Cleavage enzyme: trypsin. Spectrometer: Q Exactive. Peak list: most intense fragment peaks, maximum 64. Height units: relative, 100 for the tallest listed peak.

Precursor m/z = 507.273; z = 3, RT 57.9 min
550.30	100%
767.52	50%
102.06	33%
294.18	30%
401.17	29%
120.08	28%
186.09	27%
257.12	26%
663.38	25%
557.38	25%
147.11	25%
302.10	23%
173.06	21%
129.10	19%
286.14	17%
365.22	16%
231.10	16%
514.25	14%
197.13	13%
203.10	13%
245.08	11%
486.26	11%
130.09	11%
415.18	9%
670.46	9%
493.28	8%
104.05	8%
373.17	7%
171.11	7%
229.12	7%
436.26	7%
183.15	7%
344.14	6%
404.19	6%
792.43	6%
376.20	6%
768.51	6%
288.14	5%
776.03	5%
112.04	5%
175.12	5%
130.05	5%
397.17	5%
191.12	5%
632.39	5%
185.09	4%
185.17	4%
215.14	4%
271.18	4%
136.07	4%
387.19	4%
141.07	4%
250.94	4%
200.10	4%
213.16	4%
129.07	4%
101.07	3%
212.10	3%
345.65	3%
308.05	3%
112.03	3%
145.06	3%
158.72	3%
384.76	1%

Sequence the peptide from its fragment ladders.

A neutral mass of 1518.797 Da follows from the precursor at m/z 507.273 with charge 3+.

The y ions, taken from the C-terminus, build up from water plus a proton (19.018):
y1 147.11: +128.09 = K
y2 294.18: +147.07 = F
y3 365.22: +71.04 = A
y4 436.26: +71.04 = A
y5 493.28: +57.02 = G
y6 550.30: +57.02 = G
y7 663.38: +113.08 = L/I
y8 792.43: +129.05 = E
What is left from the last y ion to MH+: 727.37 = residues not identified by this step

The b ladder begins at 1.007 (a proton) and is read from the N-terminus:
b2 171.11: +170.10 = a gap that could be A + V, or G + L/I
b3 286.14: +115.03 = D
b4 415.18: +129.04 = E
b5 514.25: +99.07 = V

Across the two ladders, b 514.25 to the complement of y 792.43: 214.13 = a gap that could be L/I + T

From these steps alone: [gap 170.10]DEV[gap 214.13]ELGGAAFK. Leu and Ile weigh the same, so both are written L.

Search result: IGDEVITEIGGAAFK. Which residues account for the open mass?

170.10: IG, 170.106 by calculation
214.13: IT, 214.132 by calculation
Peptide mass: 1518.793 Da (calculated).

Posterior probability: 0.99
Interpreted peaks:
  102.06 immonium E
  120.08 immonium F
  129.10 y1-H2O
  130.09 y1-NH3
  147.11 y1
  171.11 b2
  186.09 internal-GGA
  200.10 internal-GAA
  257.12 internal-GGAA
  286.14 b3
  294.18 y2
  302.10 internal-GDE
  344.14 internal-DEV
  365.22 y3
  387.19 a4
  397.17 b4-H2O
  401.17 internal-GDEV
  415.18 b4
  436.26 y4
  486.26 a5
  493.28 y5
  514.25 b5
  550.30 y6
  663.38 y7
  792.43 y8